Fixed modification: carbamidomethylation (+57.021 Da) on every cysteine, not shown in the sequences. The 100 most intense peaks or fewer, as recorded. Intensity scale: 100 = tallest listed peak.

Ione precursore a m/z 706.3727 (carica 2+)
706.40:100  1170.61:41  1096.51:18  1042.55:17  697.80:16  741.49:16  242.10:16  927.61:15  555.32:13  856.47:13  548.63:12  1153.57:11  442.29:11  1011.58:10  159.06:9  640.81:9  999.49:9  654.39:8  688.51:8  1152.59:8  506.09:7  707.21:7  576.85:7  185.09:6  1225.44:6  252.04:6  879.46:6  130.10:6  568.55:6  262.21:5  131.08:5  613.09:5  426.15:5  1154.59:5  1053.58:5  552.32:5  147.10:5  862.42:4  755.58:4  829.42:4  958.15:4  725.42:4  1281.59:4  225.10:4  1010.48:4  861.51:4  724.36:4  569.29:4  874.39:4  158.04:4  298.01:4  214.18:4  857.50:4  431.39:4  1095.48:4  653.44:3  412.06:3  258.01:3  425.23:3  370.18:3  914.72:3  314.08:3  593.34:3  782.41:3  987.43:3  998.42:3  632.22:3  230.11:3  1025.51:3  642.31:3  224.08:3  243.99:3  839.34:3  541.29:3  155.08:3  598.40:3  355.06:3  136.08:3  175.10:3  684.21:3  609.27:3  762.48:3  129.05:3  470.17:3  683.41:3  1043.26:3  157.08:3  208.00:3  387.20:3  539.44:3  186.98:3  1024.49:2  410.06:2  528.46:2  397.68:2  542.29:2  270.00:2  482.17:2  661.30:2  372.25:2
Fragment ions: y1 185.09, a2 214.18, y2 or b2 242.10, b3 370.18, y4-NH3 425.23, y4 442.29, y5 555.32, y6 654.39, precursor-H2O++ 697.80, y7 741.49, a8 829.42, y8 856.47, y9 927.61, y10-H2O 1024.49, y10-NH3 1025.51, y10 1042.55, b10-H2O 1053.58, b11-NH3 or y11-NH3 1153.57, y11 1170.61, y12-NH3 1281.59
Candidate: IQQDADSVITVGR[Label:13C(6)15N(4)], probability 0.99
PTMs: a heavy SILAC label on R13 | Precursor error: -2.4 ppm | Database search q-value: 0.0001 | Organism: Homo sapiens | Observed mass: 1410.731 Da

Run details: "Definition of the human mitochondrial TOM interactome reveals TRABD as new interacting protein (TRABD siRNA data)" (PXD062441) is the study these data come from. The biological source of the sample is Homo sapiens. Sample conditions: strain: HEK293 Flp-In T-REx; material: whole cell lysate; medium: SILAC DMEM high glucose with 10% dialyzed FBS; time: 72 h after siRNA transfection; silac mix: TRABD siRNA versus non-targeting siRNA. The proteins were cleaved with trypsin. Acquisition details: instrument Orbitrap Ascend, fragmentation HCD. Expect fragment mass errors of up to 0.5 m/z.